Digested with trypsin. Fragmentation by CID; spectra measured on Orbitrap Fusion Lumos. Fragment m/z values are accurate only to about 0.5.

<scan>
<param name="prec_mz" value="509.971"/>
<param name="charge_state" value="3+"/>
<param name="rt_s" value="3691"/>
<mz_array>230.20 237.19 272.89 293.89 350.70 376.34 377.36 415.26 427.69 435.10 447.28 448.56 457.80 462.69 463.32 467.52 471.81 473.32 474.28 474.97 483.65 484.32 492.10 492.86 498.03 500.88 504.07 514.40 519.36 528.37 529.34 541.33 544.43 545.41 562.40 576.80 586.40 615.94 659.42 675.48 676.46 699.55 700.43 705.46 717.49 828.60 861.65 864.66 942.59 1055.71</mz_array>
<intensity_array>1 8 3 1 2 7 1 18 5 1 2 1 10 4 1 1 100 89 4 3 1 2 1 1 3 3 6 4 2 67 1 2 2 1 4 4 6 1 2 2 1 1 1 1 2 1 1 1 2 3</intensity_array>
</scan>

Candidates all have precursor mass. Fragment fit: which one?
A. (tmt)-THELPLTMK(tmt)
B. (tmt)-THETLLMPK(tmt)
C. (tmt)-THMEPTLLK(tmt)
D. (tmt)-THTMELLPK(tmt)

Candidate D, (tmt)-THTMELLPK(tmt). Count of matched b and y ions: 2 for A, 8 for B, 3 for C and 15 for D.

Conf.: 0.99
Ions assigned: y_2++ 237.19, y_1 376.34, y_1 M+1 377.36, b_5++ or y_5++ 415.26, b_6++ 471.81, y_2 473.32, y_2 M+1 474.28, prec-H2O+++ 504.07, b_7-H2O++ 519.36, b_7++ 528.37, b_8++ 576.80, y_3 586.40, b_6 942.59, b_7 1055.71